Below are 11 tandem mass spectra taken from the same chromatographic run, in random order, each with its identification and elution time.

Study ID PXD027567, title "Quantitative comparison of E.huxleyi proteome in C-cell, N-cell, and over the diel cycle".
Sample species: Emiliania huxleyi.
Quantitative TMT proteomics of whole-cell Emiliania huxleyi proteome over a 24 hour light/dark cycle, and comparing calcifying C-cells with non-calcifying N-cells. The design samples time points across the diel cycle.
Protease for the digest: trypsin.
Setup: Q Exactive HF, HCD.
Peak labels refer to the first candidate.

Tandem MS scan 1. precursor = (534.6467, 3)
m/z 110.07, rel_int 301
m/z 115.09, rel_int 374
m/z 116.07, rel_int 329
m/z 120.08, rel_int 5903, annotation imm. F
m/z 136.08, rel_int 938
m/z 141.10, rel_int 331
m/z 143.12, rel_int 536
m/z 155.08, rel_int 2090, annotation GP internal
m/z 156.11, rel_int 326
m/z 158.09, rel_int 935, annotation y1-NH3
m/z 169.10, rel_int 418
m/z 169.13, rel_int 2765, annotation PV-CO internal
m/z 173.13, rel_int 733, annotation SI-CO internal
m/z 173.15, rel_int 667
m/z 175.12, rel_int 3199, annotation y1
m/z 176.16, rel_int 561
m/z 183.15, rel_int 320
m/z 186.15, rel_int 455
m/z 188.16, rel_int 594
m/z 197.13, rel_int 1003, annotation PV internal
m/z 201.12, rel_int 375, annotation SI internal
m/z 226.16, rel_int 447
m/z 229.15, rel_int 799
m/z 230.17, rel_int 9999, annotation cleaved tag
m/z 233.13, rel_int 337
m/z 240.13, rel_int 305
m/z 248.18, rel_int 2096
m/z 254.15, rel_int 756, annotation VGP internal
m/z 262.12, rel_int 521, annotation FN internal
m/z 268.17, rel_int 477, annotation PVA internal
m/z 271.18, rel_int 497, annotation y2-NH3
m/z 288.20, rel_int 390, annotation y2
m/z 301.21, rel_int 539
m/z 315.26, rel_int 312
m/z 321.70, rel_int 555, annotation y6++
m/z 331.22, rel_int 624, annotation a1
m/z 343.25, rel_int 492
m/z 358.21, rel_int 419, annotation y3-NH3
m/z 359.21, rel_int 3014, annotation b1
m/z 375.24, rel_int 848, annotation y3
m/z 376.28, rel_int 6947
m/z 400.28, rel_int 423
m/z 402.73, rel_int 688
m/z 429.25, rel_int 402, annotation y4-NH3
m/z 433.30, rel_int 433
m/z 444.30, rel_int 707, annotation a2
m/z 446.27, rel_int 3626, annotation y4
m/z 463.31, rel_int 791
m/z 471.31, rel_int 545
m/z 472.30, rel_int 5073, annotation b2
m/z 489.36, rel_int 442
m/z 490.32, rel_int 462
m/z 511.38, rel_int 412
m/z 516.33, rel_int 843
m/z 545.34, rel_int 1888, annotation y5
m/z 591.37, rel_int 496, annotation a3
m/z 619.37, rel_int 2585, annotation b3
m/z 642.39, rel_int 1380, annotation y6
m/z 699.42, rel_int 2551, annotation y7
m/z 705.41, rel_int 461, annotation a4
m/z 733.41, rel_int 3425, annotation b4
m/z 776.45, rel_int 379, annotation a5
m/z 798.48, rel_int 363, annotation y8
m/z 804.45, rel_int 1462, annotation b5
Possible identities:
- [TMT6plex]-ELFNAVGPVASIR 0.99
tR = 177.7 min

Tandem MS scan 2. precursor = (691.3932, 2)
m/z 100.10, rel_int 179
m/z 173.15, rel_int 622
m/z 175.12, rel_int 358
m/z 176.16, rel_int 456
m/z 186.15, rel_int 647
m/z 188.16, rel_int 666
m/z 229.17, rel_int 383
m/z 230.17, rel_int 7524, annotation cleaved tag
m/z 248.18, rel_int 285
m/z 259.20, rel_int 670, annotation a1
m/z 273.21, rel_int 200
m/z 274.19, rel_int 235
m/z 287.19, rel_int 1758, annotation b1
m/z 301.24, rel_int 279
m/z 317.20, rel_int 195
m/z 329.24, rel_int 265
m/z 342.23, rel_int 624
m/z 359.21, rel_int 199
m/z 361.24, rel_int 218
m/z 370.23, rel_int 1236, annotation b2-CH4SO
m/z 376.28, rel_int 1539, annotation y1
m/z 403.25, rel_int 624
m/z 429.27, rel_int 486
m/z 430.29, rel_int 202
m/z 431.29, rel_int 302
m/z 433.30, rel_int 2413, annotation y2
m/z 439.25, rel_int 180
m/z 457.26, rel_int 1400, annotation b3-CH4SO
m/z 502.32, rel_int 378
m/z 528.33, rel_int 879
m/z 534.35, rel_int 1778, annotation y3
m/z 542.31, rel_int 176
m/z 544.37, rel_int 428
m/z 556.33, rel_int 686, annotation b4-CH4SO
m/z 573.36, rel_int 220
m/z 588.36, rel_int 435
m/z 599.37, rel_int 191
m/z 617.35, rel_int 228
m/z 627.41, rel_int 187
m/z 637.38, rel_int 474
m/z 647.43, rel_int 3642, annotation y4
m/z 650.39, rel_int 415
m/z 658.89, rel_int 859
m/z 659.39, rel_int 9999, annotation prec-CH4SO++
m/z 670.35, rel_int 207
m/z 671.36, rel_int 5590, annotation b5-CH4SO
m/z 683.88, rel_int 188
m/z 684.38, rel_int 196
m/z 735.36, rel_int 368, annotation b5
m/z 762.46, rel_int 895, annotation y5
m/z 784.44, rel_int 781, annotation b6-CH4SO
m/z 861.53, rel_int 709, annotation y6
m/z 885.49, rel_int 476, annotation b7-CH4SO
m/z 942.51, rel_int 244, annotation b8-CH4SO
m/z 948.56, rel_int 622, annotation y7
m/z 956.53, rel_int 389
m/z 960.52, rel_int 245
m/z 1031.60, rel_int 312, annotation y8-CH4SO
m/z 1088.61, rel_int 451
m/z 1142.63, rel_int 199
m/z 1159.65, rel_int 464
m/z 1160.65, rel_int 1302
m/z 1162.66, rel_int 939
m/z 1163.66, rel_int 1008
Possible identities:
- [TMT6plex]-GM[Oxidation]SVDLTGK[TMT6plex] 0.99
tR = 70.3 min

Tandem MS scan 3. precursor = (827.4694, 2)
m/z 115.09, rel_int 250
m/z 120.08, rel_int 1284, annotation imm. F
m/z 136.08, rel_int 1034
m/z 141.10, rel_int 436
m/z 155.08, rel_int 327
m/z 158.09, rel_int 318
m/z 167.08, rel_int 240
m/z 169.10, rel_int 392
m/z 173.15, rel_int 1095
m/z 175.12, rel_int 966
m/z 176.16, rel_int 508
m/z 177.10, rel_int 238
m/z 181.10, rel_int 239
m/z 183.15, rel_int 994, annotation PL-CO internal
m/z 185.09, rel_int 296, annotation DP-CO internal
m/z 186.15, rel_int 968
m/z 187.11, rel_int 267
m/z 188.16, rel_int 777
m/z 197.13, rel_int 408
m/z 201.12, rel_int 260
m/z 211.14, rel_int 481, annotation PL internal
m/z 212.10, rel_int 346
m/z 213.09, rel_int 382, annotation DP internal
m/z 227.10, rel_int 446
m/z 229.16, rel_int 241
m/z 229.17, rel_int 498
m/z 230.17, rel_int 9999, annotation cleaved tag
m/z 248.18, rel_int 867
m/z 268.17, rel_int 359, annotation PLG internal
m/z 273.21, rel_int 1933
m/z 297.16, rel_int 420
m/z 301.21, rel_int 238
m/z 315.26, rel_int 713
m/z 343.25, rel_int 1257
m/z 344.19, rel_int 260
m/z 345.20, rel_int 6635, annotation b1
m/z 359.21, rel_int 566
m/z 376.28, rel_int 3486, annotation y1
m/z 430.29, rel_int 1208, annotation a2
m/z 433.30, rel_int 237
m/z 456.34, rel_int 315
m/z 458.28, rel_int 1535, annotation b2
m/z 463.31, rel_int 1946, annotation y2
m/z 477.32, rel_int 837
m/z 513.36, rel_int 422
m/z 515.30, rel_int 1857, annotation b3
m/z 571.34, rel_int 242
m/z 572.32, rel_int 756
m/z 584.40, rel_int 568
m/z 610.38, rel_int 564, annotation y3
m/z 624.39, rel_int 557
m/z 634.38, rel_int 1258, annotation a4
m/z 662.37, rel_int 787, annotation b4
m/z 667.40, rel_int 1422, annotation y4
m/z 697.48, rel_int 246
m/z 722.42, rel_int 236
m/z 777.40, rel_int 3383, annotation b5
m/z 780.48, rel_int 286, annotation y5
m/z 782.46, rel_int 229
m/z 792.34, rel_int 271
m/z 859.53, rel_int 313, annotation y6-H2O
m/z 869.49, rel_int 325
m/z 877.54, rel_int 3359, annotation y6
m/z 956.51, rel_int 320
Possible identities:
- [TMT6plex]-DLGFDPLGFSK[TMT6plex] 0.99
tR = 203.9 min

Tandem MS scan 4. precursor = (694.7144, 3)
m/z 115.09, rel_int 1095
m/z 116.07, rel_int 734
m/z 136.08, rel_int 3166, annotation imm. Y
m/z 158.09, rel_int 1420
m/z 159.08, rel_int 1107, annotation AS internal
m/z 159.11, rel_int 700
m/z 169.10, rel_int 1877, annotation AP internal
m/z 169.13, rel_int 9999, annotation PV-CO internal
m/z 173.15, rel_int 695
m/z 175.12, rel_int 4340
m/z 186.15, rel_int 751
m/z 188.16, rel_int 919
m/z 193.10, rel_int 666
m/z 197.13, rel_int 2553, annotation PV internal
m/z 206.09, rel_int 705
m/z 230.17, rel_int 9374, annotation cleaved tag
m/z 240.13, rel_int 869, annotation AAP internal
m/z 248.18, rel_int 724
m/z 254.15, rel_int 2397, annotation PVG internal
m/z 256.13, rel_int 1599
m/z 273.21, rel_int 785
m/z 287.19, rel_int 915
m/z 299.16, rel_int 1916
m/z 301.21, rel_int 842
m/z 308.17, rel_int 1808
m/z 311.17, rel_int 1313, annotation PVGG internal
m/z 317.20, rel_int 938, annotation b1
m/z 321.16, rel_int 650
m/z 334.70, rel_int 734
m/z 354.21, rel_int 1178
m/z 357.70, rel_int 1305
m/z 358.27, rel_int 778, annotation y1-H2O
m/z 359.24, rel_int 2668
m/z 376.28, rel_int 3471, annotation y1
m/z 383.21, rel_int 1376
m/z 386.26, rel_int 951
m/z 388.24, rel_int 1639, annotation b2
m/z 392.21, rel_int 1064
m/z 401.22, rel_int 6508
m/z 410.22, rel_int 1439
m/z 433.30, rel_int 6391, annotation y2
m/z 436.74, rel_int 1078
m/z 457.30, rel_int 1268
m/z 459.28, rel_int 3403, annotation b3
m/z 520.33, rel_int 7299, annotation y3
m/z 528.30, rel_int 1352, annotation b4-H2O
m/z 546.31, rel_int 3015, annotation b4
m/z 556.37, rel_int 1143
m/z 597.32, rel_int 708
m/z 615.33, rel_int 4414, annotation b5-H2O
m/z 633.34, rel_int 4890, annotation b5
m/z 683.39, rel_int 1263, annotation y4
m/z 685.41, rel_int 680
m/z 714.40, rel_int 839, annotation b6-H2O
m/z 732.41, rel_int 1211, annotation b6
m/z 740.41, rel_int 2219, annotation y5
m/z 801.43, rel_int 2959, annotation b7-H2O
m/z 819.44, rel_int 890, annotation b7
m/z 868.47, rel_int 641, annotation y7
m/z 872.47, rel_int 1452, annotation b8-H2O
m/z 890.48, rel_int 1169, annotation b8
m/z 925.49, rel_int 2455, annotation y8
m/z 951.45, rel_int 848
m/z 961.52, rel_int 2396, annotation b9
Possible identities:
- [TMT6plex]-SAASSVSAAPVGGAGYSGK[TMT6plex] 0.99
tR = 82.9 min

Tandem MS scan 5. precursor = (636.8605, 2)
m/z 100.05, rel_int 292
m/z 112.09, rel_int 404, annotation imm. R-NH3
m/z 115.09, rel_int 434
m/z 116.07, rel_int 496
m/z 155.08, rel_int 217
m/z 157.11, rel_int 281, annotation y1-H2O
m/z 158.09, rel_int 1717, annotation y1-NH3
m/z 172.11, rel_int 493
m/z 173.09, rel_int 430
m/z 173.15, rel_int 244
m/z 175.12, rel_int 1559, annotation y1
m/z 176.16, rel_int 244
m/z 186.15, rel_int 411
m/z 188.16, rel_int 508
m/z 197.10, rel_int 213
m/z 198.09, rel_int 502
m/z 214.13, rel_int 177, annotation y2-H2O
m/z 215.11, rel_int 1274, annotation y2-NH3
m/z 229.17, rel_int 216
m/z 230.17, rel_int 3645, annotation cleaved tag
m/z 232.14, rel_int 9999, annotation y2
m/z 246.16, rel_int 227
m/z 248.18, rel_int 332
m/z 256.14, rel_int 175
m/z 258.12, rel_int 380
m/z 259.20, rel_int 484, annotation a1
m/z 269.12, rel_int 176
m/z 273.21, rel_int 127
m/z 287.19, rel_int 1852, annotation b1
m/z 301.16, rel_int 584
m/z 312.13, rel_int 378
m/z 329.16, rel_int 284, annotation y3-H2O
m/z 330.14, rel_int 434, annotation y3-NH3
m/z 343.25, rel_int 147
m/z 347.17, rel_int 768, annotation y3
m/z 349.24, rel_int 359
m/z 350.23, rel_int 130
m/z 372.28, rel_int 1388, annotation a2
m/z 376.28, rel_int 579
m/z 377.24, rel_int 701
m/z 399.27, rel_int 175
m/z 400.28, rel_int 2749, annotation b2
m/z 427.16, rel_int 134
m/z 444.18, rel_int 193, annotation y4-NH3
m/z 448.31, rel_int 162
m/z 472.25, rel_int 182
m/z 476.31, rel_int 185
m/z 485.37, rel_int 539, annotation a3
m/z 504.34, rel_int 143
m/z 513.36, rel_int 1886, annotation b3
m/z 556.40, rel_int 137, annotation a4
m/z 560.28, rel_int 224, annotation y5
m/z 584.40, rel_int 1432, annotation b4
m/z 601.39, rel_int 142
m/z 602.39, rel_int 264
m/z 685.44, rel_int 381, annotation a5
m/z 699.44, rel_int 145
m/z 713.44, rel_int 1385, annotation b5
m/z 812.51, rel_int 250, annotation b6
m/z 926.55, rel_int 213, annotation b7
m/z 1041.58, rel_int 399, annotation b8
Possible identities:
- [TMT6plex]-GLLAEVNN[Deamidated]GR 0.99
tR = 94.7 min

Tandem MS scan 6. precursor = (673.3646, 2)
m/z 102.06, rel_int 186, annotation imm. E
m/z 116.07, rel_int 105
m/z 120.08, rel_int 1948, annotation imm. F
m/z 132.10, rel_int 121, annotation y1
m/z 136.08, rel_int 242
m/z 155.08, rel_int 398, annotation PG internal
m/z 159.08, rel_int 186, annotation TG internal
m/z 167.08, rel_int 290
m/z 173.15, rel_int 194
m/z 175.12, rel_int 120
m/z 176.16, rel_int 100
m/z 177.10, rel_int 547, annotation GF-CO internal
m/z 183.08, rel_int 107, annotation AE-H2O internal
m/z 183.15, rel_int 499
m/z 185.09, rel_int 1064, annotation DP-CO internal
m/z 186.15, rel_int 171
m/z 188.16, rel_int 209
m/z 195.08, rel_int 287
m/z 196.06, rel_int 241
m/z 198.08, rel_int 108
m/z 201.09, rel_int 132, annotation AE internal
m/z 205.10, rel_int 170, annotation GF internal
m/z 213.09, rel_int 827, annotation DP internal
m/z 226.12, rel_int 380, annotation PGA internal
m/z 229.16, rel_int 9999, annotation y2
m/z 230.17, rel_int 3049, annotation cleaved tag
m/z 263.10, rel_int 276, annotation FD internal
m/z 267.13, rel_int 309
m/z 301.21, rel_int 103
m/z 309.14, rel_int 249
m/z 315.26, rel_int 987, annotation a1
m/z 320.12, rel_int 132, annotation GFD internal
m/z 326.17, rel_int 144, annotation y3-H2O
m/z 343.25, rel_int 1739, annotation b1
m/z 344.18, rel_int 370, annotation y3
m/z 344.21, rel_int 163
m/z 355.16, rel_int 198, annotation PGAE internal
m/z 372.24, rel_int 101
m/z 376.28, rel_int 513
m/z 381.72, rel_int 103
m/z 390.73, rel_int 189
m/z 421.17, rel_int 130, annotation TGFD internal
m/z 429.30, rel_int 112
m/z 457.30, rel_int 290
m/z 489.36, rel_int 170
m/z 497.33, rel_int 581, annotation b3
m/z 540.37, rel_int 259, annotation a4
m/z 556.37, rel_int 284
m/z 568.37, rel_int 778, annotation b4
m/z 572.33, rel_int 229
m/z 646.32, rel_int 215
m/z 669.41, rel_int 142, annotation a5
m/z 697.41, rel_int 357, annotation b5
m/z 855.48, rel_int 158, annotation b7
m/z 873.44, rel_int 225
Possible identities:
- [TMT6plex]-LPGAETGFDPL 0.99
tR = 201.0 min

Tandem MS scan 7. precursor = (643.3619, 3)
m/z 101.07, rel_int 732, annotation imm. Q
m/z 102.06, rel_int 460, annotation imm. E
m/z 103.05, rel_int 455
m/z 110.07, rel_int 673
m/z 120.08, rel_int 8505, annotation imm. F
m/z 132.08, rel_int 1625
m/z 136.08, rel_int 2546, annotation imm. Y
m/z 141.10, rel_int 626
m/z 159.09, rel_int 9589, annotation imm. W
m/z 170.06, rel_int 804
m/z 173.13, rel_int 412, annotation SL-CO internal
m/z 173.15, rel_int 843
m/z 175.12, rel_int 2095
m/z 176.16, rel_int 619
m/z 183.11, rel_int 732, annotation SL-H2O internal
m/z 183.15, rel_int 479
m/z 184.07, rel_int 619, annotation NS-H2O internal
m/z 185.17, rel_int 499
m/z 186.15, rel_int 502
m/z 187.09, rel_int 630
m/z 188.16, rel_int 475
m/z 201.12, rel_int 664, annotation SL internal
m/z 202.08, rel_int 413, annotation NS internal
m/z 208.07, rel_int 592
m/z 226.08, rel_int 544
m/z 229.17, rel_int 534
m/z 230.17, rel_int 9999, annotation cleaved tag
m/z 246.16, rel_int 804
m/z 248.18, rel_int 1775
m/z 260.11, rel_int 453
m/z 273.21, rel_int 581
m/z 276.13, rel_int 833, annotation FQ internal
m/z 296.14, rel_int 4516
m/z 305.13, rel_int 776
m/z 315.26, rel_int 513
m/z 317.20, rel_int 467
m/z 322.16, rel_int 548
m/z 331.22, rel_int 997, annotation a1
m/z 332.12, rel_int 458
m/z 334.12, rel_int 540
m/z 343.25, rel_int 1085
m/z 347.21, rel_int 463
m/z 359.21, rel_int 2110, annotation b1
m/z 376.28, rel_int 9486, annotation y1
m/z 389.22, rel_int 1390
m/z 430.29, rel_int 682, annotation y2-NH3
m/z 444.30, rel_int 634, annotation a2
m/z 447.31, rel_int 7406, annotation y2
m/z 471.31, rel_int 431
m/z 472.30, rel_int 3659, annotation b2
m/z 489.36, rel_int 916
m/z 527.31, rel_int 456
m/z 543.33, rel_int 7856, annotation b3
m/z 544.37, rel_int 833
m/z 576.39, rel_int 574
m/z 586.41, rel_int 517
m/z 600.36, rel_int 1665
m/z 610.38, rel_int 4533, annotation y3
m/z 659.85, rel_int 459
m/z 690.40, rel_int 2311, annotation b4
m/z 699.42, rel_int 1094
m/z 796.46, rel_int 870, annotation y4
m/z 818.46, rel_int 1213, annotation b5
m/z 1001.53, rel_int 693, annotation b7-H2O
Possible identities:
- [TMT6plex]-ELAFQNSLWYAK[TMT6plex] 0.99
tR = 195.2 min

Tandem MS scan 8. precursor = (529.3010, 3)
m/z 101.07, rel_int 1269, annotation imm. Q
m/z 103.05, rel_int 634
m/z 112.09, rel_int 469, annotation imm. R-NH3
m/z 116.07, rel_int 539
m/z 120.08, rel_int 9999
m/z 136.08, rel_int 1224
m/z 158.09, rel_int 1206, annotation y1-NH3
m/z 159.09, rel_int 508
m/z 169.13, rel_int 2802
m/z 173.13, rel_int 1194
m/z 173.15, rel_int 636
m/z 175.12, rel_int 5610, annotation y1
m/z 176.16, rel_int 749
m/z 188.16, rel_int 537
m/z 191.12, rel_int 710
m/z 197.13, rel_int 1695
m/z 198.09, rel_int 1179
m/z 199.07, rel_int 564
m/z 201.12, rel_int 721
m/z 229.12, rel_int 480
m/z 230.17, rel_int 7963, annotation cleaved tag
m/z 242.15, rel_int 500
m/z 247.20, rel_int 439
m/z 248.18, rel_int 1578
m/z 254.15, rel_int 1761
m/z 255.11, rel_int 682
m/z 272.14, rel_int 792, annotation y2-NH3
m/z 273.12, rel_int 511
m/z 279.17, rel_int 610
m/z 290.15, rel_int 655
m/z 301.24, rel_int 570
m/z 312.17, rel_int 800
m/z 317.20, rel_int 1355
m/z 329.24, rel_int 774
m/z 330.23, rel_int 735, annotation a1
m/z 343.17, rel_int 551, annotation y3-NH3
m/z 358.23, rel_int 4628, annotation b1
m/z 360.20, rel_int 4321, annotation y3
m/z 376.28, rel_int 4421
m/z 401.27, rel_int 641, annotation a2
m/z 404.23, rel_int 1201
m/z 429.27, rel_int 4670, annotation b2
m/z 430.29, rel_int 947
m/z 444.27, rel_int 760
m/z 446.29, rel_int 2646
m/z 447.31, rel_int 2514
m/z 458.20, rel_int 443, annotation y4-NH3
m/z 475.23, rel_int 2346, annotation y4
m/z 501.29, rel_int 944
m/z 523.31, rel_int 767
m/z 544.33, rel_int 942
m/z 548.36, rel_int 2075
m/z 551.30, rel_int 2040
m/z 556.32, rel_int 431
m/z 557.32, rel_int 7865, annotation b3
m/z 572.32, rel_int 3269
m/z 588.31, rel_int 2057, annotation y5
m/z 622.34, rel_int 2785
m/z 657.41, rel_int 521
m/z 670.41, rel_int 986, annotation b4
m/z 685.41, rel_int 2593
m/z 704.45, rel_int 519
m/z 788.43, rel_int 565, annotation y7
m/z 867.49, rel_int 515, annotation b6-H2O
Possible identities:
- [TMT6plex]-QAQLQSLLDANR 0.99
tR = 140.8 min

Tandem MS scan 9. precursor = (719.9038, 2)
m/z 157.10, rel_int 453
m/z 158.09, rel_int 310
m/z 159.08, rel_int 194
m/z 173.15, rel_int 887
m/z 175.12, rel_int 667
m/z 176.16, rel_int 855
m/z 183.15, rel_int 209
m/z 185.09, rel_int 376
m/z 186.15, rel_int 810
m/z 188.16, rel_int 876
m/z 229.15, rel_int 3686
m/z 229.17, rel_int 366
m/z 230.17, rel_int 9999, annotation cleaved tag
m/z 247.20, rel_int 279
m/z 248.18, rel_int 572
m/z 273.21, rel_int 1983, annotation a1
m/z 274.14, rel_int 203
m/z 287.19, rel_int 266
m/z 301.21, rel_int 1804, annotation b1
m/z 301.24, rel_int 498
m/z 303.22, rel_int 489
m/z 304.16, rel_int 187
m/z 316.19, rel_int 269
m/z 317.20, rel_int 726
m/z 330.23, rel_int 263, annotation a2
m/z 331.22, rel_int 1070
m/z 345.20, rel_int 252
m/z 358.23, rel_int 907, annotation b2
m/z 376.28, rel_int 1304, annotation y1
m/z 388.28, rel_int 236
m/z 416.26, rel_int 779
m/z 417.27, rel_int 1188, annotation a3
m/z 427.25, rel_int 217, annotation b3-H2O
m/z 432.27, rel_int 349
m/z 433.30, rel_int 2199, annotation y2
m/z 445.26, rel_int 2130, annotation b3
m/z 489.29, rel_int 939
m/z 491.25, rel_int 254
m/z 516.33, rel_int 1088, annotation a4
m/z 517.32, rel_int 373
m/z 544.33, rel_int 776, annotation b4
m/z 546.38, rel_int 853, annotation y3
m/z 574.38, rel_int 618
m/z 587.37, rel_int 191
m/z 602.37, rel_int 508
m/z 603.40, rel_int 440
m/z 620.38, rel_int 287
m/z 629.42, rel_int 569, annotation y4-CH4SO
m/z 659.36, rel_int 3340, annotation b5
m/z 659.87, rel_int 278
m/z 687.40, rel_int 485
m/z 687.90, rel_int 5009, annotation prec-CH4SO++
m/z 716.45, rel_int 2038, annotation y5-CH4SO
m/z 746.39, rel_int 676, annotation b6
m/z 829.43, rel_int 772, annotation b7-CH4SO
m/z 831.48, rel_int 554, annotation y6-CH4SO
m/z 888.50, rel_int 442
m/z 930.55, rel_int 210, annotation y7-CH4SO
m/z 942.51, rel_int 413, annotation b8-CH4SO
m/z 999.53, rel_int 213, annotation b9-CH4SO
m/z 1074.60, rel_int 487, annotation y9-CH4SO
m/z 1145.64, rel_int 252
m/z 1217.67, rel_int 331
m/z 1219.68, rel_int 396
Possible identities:
- [TMT6plex]-AGSVDSM[Oxidation]IGK[TMT6plex] 0.99
tR = 63.2 min

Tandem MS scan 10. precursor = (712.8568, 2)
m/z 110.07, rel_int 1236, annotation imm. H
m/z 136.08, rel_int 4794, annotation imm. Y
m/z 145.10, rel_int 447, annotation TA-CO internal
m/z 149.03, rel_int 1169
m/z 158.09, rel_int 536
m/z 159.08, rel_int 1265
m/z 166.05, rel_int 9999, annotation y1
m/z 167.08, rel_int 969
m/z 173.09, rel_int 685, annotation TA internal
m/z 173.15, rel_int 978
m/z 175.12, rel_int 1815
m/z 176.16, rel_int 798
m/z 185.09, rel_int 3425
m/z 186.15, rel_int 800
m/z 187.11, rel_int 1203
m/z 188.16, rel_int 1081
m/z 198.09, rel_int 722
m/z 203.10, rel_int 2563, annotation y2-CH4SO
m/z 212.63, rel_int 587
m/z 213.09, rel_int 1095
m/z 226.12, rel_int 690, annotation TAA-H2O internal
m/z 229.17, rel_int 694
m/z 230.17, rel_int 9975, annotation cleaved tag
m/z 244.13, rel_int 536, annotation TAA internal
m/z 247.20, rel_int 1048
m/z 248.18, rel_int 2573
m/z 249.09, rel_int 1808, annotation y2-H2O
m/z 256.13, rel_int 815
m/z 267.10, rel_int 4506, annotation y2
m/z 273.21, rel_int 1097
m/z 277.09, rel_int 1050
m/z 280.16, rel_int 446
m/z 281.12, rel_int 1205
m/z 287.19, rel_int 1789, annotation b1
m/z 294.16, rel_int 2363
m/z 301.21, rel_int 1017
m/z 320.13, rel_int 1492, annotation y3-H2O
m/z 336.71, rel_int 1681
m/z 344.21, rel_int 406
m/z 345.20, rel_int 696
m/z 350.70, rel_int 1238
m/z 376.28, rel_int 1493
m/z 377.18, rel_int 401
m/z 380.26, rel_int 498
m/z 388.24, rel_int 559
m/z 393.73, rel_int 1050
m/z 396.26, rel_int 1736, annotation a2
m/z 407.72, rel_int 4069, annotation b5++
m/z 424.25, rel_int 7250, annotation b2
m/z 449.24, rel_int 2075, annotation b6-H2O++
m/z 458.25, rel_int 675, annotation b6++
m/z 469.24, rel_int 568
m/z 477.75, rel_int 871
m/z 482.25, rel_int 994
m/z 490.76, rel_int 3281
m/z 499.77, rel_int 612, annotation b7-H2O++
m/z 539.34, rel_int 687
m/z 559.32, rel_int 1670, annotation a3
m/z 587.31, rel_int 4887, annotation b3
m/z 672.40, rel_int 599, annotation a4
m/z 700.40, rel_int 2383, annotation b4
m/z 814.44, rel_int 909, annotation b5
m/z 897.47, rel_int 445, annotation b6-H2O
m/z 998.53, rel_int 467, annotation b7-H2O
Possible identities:
- [TMT6plex]-GHYLNTTAATM[Oxidation] 0.99
tR = 41.0 min

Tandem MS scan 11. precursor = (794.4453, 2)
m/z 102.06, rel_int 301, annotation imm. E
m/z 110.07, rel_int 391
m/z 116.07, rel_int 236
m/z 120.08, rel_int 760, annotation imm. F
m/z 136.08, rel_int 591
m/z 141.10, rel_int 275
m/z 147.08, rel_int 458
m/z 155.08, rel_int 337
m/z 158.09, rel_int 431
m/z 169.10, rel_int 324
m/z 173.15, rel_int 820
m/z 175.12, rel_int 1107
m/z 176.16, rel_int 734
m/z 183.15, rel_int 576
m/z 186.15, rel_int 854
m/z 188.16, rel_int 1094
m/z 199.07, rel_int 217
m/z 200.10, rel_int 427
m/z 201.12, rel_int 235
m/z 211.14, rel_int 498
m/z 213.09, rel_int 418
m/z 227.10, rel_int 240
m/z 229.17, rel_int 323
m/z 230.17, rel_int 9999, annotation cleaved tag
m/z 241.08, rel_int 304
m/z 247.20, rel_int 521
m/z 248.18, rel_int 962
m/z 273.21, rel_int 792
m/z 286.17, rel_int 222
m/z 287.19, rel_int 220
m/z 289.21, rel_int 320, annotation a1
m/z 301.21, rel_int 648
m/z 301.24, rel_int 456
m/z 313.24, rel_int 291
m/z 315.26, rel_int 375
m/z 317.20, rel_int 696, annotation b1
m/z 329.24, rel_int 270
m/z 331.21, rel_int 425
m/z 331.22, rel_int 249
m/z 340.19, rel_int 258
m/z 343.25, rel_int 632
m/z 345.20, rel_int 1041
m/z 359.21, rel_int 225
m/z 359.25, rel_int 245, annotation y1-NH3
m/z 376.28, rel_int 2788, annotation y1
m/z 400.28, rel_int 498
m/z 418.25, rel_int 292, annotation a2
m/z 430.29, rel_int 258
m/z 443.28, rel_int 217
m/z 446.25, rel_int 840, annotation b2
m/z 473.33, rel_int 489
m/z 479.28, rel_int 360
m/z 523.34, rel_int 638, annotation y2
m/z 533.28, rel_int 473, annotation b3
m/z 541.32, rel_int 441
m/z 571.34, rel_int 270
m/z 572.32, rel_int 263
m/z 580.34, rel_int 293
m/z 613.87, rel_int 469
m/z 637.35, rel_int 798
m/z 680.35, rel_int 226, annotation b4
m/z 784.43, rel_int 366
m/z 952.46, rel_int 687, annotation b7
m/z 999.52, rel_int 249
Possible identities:
- [TMT6plex]-SESFTGNIFK[TMT6plex] 0.99
tR = 149.9 min